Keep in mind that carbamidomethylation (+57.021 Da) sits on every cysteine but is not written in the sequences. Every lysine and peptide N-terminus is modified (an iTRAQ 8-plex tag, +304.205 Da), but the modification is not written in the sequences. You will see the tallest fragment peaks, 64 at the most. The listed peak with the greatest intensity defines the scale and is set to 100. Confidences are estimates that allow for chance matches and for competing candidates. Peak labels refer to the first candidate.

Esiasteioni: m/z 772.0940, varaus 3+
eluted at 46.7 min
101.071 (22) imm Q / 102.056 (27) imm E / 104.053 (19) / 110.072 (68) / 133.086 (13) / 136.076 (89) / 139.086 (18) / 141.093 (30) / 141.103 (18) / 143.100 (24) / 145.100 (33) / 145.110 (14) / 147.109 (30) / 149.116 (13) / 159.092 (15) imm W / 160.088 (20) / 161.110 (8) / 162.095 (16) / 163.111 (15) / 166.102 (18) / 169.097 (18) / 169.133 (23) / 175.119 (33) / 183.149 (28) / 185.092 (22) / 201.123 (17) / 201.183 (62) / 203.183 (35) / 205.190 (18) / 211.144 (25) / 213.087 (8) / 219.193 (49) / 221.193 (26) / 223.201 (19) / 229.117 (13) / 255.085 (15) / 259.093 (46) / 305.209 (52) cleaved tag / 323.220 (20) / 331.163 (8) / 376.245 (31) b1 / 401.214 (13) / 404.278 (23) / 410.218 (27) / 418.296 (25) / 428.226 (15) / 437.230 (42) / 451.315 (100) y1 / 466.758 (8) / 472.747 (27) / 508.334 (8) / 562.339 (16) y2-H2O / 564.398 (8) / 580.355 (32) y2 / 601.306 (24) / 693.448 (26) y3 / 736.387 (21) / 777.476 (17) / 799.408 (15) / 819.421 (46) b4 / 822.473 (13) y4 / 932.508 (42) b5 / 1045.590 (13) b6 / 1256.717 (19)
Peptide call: AWQELISSATTELEK
Assignment confidence: 99%
Modified residues: only the fixed ones; Cleavages seen: 8 of 14; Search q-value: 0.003; Protein: Uncharacterized protein (MAE_51710, B0JXA6); Order not fixed by the main ion series: W2-E4, S7-T11

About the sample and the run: The biological material was derived from Microcystis aeruginosa. Experimental condition: strain: FACHB-905; material: cells; medium: BG-11 with varied phosphorus; time: 7 days; mixed conditions: phosphorus 5.4 mg/L (2 replicates), 0.054 mg/L (3 replicates), 0 mg/L (3 replicates); fraction: SCX fraction 9. The digest was prepared with trypsin. For these measurements the instrument was Q Exactive HF and fragmentation was done by HCD.